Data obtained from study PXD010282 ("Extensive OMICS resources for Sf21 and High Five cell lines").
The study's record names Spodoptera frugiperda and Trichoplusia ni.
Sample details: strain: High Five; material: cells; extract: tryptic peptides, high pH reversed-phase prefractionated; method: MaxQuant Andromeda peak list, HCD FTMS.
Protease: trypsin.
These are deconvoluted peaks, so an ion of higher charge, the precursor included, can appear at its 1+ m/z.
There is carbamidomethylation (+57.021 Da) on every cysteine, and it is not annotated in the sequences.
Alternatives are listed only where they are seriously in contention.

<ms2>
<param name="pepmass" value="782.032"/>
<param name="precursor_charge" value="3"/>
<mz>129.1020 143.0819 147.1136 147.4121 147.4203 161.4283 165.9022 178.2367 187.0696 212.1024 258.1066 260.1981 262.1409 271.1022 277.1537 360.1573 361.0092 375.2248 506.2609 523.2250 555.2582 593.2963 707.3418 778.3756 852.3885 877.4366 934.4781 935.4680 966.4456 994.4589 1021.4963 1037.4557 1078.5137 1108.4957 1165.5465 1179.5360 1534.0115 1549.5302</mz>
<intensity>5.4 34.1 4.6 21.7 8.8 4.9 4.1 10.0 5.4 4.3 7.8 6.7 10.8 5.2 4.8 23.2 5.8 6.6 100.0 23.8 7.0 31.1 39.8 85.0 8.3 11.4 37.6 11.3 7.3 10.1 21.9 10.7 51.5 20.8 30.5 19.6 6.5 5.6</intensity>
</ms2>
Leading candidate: AADGSSPHSLANASGSGVANSPFDK
Assignment confidence: confident, 99%
Modified residues: none | Chemical formula: C97H150N30O38 | Matched intensity: 77% | Measured neutral mass: 2343.074 Da
Fragment annotation: y4 (506.2609) | y7 (778.3756) | y11 (1078.5137) | y6 (707.3418) | y9 (934.4781) | b2 (143.0819) | y5 (593.2963) | y12 (1165.5465) | int PFD (360.1573) | y10 (1021.4963) | b12 (1108.4957) | b13 (1179.5360) | y8 (877.4366) | y2 (262.1409) | b11 (994.4589) | b3 (258.1066) | y1-H2O (129.1020) | int AD (187.0696) | y1 (147.1136)